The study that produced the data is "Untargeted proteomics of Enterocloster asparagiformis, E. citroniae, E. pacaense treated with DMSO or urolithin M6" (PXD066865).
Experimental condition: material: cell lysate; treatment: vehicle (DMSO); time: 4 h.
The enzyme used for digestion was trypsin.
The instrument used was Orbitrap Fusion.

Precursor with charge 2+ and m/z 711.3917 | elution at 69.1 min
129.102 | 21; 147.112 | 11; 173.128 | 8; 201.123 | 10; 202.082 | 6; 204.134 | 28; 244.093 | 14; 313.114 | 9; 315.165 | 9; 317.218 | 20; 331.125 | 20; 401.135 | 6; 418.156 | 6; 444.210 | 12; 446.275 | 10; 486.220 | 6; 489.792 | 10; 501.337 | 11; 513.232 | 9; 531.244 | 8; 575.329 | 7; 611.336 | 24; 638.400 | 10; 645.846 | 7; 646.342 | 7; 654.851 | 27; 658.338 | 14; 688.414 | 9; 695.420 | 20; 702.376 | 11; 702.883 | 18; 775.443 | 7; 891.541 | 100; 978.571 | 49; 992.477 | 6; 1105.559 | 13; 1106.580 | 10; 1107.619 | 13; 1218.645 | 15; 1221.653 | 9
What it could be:
1) ISNESPVGHALLGK (confident, 99%)
Modifications: none
Monoisotopic mass: 1420.7674 Da
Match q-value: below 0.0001
Source protein: Transcription elongation factor GreA (greA, C0D2S8)
Organism: [Clostridium] asparagiforme
Assigned peaks:
129.102 | 21 y1-H2O; 147.112 | 11 y1; 173.128 | 8 a2; 201.123 | 10 b2; 202.082 | 6 internal SN; 204.134 | 28 y2; 244.093 | 14 internal NE; 313.114 | 9 internal SNE-H2O; 315.165 | 9 b3; 317.218 | 20 y3; 331.125 | 20 internal SNE; 401.135 | 6 ?; 418.156 | 6 internal SNES; 444.210 | 12 b4; 446.275 | 10 y9^2; 486.220 | 6 ?; 489.792 | 10 y10^2; 501.337 | 11 y5; 513.232 | 9 b5-H2O; 531.244 | 8 b5; 575.329 | 7 internal PVGHAL; 611.336 | 24 y12^2; 638.400 | 10 y6; 645.846 | 7 y13-H2O^2; 646.342 | 7 y13-NH3^2; 654.851 | 27 y13^2; 658.338 | 14 ?; 688.414 | 9 ?; 695.420 | 20 y7; 702.376 | 11 parent-H2O^2; 702.883 | 18 parent-NH3^2; 775.443 | 7 ?; 891.541 | 100 y9; 978.571 | 49 y10; 992.477 | 6 b10; 1105.559 | 13 b11; 1106.580 | 10 ?; 1107.619 | 13 y11; 1218.645 | 15 b12; 1221.653 | 9 y12